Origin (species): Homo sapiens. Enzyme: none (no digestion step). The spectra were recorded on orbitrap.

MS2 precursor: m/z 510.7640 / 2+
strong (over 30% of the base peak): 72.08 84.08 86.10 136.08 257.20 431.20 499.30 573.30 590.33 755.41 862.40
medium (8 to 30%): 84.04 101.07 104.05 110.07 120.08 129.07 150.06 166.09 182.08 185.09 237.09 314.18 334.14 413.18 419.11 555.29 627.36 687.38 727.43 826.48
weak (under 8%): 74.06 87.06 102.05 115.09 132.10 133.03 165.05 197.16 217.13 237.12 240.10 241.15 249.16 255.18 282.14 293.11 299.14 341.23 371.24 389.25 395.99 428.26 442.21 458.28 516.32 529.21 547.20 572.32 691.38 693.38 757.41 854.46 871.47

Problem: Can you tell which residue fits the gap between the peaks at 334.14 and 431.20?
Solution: That is a gap of 97.06, so it matches proline (P) (residue mass 97.05).

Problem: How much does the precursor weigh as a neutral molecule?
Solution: The neutral mass is 1019.513 Da, from (m/z − 1.00728) × 2.

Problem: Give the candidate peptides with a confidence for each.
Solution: KFISNPPSM [almost certain]

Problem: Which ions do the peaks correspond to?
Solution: immonium K-NH3 84.08; immonium L/I 86.10; immonium N 87.06; immonium M 104.05; immonium F 120.08; y1 150.06; PS internal 185.09; y2 237.09; PPS internal 282.14; y3 334.14; b3-H2O 371.24; b3 389.25; y4-H2O 413.18; y4 431.20; b4-H2O 458.28; b5-H2O 572.32; b5-NH3 573.30; b5 590.33; b6 687.38; b8 871.47

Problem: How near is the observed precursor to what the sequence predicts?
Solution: The computed m/z is 510.7628; the error is therefore +2.4 ppm.

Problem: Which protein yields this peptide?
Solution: G1/S-specific cyclin-D1 (CCND1, P24385), residues 194 to 202.